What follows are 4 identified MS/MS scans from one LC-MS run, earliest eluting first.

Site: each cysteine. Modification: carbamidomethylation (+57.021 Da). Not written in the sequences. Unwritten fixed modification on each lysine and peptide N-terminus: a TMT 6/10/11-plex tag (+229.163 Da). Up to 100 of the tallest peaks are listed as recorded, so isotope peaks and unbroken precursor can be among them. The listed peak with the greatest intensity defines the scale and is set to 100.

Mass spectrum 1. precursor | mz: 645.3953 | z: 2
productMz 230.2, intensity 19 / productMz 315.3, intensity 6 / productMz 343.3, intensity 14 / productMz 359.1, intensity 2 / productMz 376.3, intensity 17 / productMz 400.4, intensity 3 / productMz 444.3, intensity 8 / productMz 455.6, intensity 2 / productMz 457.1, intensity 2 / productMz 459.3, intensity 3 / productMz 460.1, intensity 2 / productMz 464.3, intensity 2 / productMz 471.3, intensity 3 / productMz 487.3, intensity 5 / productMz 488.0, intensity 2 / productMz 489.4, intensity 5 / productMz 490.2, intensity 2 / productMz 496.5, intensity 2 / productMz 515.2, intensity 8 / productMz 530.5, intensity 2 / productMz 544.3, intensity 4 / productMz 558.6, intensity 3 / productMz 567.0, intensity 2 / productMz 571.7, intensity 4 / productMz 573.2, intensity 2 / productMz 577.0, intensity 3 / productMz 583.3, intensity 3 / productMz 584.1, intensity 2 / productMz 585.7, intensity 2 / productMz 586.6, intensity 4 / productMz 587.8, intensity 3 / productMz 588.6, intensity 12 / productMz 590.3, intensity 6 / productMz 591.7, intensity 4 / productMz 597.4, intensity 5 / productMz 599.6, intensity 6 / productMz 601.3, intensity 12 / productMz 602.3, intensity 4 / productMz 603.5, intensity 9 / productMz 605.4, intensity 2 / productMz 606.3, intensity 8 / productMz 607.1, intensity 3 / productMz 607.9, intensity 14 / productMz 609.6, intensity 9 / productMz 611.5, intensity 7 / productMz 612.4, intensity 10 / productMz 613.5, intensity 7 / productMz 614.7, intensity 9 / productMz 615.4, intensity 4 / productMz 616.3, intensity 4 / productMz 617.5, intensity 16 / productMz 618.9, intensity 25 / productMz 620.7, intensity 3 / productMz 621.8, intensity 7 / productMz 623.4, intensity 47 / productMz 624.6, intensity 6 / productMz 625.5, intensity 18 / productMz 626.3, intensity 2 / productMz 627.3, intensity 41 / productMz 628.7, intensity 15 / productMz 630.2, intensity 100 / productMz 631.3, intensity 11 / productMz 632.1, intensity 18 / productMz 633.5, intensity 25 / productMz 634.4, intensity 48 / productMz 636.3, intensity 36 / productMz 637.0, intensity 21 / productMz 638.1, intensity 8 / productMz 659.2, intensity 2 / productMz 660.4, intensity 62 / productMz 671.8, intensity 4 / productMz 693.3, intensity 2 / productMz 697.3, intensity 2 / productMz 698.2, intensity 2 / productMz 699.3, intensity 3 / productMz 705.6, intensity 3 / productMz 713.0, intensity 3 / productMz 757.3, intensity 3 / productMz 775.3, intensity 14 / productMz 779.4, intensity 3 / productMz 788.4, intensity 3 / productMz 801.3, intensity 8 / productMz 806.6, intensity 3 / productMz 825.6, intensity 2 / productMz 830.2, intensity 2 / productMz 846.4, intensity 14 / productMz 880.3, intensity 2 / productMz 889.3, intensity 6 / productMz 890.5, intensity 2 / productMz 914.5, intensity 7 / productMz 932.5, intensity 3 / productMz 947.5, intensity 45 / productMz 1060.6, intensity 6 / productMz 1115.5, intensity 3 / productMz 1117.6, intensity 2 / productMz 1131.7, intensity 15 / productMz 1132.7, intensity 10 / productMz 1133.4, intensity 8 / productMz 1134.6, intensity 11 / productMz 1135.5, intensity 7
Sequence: ITADGNLK
Match probability: 99%
Identified fragments: 343.3 (b1) | 376.3 (y1) | 444.3 (b2) | 471.3 (y2-H2O) | 487.3 (a3) | 489.4 (y2) | 490.2 (y2 13C) | 515.2 (b3) | 603.5 (y3) | 630.2 (b4) | 631.3 (b4 13C) | 636.3 (prec-H2O^2+) | 660.4 (y4) | 775.3 (y5) | 801.3 (b6) | 846.4 (y6) | 914.5 (b7) | 947.5 (y7)

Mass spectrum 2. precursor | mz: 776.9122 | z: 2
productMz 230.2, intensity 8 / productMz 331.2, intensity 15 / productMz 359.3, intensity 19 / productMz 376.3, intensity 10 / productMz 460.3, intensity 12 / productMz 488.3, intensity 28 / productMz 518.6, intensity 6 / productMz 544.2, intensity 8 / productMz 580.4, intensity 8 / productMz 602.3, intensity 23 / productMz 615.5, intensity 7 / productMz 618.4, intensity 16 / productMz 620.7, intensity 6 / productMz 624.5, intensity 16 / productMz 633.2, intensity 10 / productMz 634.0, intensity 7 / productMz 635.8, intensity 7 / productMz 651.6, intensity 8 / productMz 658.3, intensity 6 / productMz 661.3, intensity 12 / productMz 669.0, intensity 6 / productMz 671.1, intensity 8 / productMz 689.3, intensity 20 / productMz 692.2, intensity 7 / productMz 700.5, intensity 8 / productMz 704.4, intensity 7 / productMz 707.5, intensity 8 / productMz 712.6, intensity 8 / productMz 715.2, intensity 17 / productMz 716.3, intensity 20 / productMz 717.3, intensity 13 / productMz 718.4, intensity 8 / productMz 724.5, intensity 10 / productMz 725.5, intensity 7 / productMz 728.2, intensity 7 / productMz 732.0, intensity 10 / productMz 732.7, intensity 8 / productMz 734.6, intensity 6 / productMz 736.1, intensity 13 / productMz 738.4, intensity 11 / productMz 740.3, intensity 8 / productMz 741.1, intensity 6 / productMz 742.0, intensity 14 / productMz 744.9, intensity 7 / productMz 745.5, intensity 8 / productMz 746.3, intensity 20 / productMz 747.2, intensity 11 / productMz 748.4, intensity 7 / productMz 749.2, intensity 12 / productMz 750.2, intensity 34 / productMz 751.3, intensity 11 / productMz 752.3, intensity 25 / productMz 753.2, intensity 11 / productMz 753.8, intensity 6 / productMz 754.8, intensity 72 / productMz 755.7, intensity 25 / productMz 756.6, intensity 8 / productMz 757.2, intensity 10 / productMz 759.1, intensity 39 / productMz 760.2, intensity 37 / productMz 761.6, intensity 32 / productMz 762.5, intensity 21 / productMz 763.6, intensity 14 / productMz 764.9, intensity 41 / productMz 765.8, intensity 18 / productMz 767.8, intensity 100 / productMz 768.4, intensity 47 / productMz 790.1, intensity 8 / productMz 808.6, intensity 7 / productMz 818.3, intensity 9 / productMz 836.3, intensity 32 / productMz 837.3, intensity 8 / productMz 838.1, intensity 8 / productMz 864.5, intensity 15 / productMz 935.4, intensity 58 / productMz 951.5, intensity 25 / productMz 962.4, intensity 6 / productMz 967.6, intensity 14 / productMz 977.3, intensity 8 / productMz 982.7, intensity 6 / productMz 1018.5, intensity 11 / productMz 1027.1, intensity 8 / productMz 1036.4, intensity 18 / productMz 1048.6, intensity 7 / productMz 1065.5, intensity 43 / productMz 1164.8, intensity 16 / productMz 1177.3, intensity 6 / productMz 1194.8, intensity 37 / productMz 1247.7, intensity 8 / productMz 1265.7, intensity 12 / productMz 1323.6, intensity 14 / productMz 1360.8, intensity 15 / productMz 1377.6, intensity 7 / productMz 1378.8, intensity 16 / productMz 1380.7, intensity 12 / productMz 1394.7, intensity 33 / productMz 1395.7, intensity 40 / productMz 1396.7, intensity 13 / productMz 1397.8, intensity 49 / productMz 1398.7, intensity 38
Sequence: EENSFVTQTLR
Match probability: 99%
Identified fragments: 331.2 (a1) | 359.3 (b1 or y6^2+) | 460.3 (a2) | 488.3 (b2) | 602.3 (b3) | 618.4 (y5) | 661.3 (a4) | 689.3 (b4) | 767.8 (prec-H2O^2+) | 818.3 (b5-H2O) | 836.3 (b5) | 837.3 (b5 13C) | 864.5 (y7) | 935.4 (b6) | 951.5 (y8) | 1018.5 (b7-H2O) | 1036.4 (b7) | 1048.6 (y9-NH3) | 1065.5 (y9) | 1265.7 (b9)

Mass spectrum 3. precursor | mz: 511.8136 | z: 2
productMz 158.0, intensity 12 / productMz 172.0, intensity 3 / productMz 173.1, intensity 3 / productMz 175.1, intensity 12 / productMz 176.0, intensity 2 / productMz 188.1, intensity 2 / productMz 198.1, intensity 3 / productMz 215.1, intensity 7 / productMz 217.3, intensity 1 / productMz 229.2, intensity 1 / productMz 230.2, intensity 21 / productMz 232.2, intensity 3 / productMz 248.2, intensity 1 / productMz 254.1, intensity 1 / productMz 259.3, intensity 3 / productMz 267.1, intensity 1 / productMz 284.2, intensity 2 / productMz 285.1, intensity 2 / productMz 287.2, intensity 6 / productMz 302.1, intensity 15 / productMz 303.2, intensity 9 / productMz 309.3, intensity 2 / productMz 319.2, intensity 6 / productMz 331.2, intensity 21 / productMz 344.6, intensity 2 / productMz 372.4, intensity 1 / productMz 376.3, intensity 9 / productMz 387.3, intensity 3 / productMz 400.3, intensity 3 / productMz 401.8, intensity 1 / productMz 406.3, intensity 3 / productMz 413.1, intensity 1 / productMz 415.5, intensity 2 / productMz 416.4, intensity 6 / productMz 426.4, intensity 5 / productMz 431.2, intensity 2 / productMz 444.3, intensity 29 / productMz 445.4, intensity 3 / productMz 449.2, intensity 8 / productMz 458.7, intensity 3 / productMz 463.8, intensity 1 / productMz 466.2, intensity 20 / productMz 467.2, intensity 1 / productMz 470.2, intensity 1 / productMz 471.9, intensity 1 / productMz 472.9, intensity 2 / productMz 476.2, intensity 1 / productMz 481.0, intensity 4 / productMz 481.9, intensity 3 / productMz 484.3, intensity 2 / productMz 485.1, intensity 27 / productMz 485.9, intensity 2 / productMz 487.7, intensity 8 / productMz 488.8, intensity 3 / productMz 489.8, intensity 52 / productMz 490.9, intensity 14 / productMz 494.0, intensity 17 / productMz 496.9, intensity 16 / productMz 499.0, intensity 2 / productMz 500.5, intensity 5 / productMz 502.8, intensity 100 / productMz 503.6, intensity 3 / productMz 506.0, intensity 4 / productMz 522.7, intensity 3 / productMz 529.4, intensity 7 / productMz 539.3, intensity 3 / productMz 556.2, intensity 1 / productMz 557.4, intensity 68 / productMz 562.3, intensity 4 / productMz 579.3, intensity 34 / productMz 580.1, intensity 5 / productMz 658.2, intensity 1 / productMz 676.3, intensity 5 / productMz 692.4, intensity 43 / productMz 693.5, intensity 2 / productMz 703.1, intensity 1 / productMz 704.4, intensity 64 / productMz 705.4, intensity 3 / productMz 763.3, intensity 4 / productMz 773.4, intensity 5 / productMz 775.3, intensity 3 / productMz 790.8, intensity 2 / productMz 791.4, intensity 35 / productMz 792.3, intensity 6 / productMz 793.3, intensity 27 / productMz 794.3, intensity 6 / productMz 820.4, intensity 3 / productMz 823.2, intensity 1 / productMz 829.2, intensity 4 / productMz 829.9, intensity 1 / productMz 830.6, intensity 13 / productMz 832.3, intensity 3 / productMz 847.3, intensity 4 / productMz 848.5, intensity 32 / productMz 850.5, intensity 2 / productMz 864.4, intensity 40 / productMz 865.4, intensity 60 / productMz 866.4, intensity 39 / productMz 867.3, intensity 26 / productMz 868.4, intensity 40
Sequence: TLLFSGR
Match probability: 99%
Identified fragments: 158.0 (y1-NH3) | 175.1 (y1) | 215.1 (y2-NH3) | 232.2 (y2) | 302.1 (y3-NH3) | 319.2 (y3) | 331.2 (b1) | 444.3 (b2) | 445.4 (b2 13C) | 449.2 (y4-NH3) | 466.2 (y4) | 467.2 (y4 13C) | 502.8 (prec-H2O^2+) | 529.4 (a3) | 539.3 (b3-H2O) | 557.4 (b3) | 562.3 (y5-NH3) | 579.3 (y5) | 580.1 (y5 13C) | 692.4 (y6) | 693.5 (y6 13C) | 704.4 (b4) | 705.4 (b4 13C) | 773.4 (b5-H2O) | 791.4 (b5) | 792.3 (b5 13C) | 830.6 (b6-H2O) | 848.5 (b6)

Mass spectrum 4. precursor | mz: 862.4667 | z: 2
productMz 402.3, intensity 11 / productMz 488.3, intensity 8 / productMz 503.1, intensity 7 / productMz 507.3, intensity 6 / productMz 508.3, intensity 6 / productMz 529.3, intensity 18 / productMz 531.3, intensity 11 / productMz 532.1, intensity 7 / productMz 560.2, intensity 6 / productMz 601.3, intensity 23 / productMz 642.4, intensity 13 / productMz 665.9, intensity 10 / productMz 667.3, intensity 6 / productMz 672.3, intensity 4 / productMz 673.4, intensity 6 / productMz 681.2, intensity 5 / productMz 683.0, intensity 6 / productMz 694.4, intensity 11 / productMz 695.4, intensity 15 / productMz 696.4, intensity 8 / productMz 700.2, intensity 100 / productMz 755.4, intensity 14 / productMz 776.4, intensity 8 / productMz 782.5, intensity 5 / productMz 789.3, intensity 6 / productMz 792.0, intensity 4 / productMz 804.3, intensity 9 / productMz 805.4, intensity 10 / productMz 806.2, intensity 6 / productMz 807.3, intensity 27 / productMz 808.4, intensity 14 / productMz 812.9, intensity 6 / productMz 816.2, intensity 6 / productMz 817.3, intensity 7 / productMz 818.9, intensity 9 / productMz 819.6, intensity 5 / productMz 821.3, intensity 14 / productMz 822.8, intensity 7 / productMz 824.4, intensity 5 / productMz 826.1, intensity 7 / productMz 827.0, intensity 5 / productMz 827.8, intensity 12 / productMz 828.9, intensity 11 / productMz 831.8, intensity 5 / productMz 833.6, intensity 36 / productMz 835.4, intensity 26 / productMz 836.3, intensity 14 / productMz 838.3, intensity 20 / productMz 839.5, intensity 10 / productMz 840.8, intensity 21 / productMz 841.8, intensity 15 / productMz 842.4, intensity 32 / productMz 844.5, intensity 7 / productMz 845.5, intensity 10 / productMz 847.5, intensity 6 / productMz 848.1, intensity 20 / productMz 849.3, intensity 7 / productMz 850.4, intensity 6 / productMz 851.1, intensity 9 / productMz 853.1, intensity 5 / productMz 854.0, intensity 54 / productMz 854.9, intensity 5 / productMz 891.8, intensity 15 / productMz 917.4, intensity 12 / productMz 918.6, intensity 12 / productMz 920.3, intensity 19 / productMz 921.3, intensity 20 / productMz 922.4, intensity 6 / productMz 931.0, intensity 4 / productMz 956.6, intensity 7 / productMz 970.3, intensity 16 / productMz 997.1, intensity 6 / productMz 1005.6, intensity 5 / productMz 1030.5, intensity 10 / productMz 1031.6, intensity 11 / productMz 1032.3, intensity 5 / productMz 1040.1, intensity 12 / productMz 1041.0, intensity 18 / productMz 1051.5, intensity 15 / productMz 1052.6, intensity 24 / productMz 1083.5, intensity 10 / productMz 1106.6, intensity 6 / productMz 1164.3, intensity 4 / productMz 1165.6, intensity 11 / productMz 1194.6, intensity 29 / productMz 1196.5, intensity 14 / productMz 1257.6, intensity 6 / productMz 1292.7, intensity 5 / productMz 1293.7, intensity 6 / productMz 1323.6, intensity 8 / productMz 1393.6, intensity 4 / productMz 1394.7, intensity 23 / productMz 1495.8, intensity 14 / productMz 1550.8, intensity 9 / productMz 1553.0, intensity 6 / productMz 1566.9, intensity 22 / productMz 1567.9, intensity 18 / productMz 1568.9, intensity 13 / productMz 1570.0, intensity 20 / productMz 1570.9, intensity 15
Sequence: TAEYILMLQQER
Match probability: 90%
Identified fragments: 402.3 (b2) | 503.1 (a3) | 531.3 (b3) | 560.2 (y4) | 673.4 (y5) | 694.4 (b4) | 789.3 (b5-H2O) | 804.3 (y6) | 807.3 (b5) | 808.4 (b5 13C) | 917.4 (y7) | 920.3 (b6) | 1030.5 (y8) | 1051.5 (b7) | 1292.7 (b9) | 1393.6 (y11)

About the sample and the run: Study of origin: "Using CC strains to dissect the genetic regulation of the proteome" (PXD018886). This one is from Mus musculus. Liver lysed in urea/EPPS, reduced, alkylated, Lys-C/trypsin digested, TMT11plex labelled with pooled reference channel, basic pH reversed-phase fractionation (12 of 24 fractions), nanoLC on Accucore C18, Orbitrap Fusion Lumos SPS-MS3. Experimental condition: material: liver; strain: Collaborative Cross inbred strains (mixed); mixed: 10 Collaborative Cross mice of both sexes plus pooled reference channel. Proteins were cut into peptides with trypsin. Fragment spectra were generated by CID and measured on Orbitrap Fusion Lumos. Fragment m/z values are accurate only to about 0.5.